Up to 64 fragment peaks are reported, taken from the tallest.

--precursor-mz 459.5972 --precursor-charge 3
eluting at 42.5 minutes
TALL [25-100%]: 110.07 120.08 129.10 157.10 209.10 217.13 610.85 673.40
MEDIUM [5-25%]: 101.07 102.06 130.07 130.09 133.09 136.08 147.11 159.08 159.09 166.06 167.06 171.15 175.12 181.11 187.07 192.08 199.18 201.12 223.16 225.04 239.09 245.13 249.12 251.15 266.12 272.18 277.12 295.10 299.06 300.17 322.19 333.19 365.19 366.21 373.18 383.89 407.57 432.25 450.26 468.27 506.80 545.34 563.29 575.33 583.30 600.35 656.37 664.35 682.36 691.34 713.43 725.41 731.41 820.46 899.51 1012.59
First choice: GVAHLWLARPEK
Confidence: 99%
Theoretical neutral mass: 1375.7725 Da
Explained intensity: 44%
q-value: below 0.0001
From protein: Methylglutaconyl-CoA hydratase (Pden_3642, A1B865)
Taxon: Paracoccus denitrificans
Observed mass: 1375.770 Da
Order not fixed by the main ion series: G1-V2, A8-E11
Annotation:
ion	m/z
immonium E	102.06
immonium H	110.07
a2	129.10
y1-17	130.09
y1	147.11
b2	157.10
immonium W	159.09
internal-AHL	322.19
b4	365.19
y9^3	383.89
y10^3	407.57
y7^2	450.26
y8^2	506.80
y9^2	575.33
y5	600.35
y10^2	610.85
b6	664.35
y6	713.43
y7	899.51
y8	1012.59

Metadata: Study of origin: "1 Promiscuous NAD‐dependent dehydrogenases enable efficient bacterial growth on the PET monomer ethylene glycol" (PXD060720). The sample is from Paracoccus denitrificans SD1. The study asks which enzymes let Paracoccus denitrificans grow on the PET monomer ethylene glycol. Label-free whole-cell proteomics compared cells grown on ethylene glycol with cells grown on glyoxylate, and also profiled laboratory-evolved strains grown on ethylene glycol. Conditions of this sample: material: cells. Protein digestion was performed with trypsin. These are HCD spectra acquired on Orbitrap Exploris 480.